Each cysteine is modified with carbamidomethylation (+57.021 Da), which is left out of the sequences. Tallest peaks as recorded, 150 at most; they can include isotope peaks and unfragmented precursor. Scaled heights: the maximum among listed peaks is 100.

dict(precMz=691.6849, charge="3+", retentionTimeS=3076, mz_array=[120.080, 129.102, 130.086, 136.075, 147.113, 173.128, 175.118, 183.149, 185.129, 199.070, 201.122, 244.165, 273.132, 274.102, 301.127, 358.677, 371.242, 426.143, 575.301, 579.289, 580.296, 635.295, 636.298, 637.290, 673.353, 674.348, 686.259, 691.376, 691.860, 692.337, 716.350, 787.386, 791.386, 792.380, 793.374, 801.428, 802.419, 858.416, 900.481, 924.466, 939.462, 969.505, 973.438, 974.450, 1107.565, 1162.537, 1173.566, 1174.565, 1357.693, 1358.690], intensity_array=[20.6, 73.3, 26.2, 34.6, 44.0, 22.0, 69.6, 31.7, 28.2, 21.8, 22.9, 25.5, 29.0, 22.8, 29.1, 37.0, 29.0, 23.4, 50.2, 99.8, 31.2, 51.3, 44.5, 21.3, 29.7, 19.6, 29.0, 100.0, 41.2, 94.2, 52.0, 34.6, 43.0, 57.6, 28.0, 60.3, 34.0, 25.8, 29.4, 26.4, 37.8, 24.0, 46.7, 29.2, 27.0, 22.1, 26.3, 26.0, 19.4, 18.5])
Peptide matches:
* RISQTSQVSIDAAHGYSPR, 0.99
PTMs: none
Precursor error: -3.4 ppm
Share of listed intensity explained: 38%
Bond coverage: 9 of 18
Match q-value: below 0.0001
Protein match: Ryanodine receptor 2 (Ryr2, B0LPN4)
Protein positions: 2798-2816
Order not shown by the fragments: R1-S6, S9-I10, G15-P18
Peak labels: 136.075 -> Imm-Y; 173.128 -> internal-IS-CO; 175.118 -> y1; 201.122 -> internal-IS; 358.677 -> y6^2; 579.289 -> y5; 580.296 -> y5 13C; 673.353 -> b6; 716.350 -> y6; 787.386 -> y7; 801.428 -> b7; 858.416 -> y8; 900.481 -> b8; 969.505 -> b9-H2O; 973.438 -> y9; 1173.566 -> y11; 1174.565 -> y11 13C; 1357.693 -> b13; 1358.690 -> b13 13C

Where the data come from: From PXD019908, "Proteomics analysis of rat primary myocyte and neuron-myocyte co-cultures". The biological source of the sample is Rattus norvegicus. Proteolysis was carried out with trypsin. Spectra were acquired on Q Exactive.